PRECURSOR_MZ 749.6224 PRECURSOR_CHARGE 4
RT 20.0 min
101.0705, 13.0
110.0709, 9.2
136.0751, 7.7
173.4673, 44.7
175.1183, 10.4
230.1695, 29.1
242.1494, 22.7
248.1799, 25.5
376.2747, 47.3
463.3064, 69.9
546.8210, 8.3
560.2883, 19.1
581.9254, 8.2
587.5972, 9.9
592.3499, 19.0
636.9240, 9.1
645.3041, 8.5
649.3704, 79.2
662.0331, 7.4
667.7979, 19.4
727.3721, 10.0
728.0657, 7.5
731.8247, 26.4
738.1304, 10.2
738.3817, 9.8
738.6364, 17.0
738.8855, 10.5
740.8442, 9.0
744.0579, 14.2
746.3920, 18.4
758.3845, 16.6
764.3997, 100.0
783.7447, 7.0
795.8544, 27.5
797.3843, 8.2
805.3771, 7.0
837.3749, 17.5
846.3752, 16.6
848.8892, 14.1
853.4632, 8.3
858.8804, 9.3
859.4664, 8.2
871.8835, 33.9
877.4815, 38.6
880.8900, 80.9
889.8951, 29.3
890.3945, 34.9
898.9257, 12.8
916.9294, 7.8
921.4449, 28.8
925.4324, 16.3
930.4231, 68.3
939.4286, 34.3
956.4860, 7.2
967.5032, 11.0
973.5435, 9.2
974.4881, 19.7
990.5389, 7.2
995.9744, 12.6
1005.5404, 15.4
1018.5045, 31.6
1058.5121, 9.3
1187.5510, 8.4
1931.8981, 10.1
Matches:
1. (tmt)-EGNDLYHEM(ox)QQTSVIQLDGESK(tmt) | 99%
Theoretical neutral mass: 2994.4646 Da
Explained intensity: 67%
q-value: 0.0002
Species: Chaetomium thermophilum
Observed mass: 2994.460 Da
Peak labels:
imm. Q 101.0705
imm. H 110.0709
imm. Y 136.0751
tag ion 230.1695
int. IQ 242.1494
y1 376.2747
y2 463.3064
y3 592.3499
b4 645.3041
y4 649.3704
b9^2 667.7979
b10^2 731.8247
y5-H2O 746.3920
b5 758.3845
y5 764.3997
b11^2 795.8544
b12-H2O^2 837.3749
b12^2 846.3752
y6-H2O 859.4664
y6 877.4815
b13-H2O^2 880.8900
b13^2 889.8951
b13^2 M+1 890.3945
b6 921.4449
b14-H2O^2 930.4231
b14^2 939.4286
b15^2 995.9744
y7 1005.5404
b7 1058.5121
b8 1187.5510

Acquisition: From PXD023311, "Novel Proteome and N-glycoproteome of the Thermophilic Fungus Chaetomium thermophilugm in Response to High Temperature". Material from Thermochaetoides thermophila was analysed. The sample: strain: CGMCC 3.17990; material: mycelium; medium: CCM medium; time: 3 days growth; temperature: 30, 50 and 55 °C mixed in one TMT set; fraction: 3. For digestion, trypsin was used. Instrument: Q Exactive Plus, HCD.